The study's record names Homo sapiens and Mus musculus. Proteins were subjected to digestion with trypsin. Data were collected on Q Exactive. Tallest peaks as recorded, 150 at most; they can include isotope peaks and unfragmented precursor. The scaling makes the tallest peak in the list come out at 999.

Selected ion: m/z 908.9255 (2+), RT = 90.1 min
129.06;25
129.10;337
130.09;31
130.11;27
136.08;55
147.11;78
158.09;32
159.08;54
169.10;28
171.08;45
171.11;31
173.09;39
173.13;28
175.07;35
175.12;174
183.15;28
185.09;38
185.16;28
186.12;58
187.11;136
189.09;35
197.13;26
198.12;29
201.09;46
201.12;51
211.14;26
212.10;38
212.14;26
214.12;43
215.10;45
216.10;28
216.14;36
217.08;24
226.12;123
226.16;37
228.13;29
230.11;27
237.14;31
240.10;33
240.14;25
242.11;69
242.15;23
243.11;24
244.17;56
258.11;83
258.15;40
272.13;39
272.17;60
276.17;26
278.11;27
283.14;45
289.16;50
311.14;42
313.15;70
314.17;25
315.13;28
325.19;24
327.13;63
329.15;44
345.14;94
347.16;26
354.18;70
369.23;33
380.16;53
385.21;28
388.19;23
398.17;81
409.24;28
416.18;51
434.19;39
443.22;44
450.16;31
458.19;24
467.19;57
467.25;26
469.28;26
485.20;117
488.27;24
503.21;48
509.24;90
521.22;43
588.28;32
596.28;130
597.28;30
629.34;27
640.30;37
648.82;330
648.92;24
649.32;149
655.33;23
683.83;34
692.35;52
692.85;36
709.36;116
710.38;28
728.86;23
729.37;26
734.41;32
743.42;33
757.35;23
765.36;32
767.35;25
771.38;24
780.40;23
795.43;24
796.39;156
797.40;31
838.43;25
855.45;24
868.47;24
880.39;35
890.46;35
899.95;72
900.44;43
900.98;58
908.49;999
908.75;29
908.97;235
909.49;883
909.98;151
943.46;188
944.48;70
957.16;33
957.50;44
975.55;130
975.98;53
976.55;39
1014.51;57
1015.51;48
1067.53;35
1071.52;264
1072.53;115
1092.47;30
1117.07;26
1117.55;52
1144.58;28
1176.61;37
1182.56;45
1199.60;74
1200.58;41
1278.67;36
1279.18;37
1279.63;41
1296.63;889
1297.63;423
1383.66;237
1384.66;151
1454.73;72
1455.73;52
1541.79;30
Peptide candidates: {"SSTSASPQGAFSLSGYNR": "99%"}
Molecular formula: C76H117N23O29; Calculated mass: 1815.8388 Da; Mass error: -1.3 ppm; Bonds covered: 15 of 17; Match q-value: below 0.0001; Neutral mass: 1815.836 Da; Order taken from the database: G15-Y16
Assigned peaks: 129.06 internal GA; 136.08 imm. Y; 158.09 y1-NH3; 159.08 internal SA; 171.08 internal ST-H2O; 173.13 internal SL-CO; 175.07 b2; 175.12 y1; 185.09 internal SP; 189.09 internal ST; 198.12 internal PQ-CO; 201.12 internal SL; 226.12 internal PQ; 240.14 internal LSG-H2O; 258.11 b3-H2O; 258.15 internal LSG; 278.11 internal YN; 283.14 internal PQG; 289.16 y2; 345.14 b4-H2O; 347.16 internal STSA; 354.18 internal PQGA; 416.18 b5-H2O; 434.19 b5; 503.21 b6-H2O; 509.24 y4; 521.22 b6; 596.28 y5; 597.28 y5 13C; 640.30 y12-NH3++; 648.82 y12++; 649.32 y12++ 13C; 683.83 y13-NH3++; 692.35 y13++; 692.85 y13++ 13C; 709.36 y6; 771.38 y15++; 796.39 y7; 943.46 y8; 1014.51 y9; 1015.51 y9 13C; 1071.52 y10; 1182.56 y11-NH3; 1199.60 y11; 1279.63 y12-NH3; 1296.63 y12; 1297.63 y12 13C; 1383.66 y13; 1384.66 y13 13C; 1454.73 y14; 1455.73 y14 13C